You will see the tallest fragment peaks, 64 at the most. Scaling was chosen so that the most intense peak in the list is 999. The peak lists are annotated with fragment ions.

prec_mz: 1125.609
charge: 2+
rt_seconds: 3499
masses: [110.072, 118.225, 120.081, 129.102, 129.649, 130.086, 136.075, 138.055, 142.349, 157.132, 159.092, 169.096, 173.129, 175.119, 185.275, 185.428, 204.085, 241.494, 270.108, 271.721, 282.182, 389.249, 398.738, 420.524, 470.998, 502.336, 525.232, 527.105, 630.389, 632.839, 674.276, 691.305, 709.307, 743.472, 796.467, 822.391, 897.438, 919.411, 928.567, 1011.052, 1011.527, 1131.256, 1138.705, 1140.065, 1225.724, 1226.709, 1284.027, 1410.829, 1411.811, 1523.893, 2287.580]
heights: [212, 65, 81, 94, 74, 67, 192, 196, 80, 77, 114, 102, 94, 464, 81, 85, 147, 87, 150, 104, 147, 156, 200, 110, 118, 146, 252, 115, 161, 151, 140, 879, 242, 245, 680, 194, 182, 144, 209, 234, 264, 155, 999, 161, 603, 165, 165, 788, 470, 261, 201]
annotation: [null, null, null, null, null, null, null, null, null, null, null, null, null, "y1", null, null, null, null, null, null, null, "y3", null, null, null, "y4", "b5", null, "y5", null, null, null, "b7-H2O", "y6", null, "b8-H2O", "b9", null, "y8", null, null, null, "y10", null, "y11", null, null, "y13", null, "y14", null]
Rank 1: [Gln->pyro-Glu]-QLENGTTLGQSPLGQIQLTIR (prob. 99%)
Modified residues: cyclisation to pyroglutamate on the N-terminus
Calculated monoisotopic mass: 2249.2016 Da
Bonds covered: 12 of 20
Taxon: Homo sapiens
Observed mass: 2249.203 Da
Order taken from the database: Q1-G5, P12-L13, G14-Q15, T19-I20

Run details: Source species: Homo sapiens. The enzyme used for digestion was trypsin. The technique used to fragment the peptides was HCD.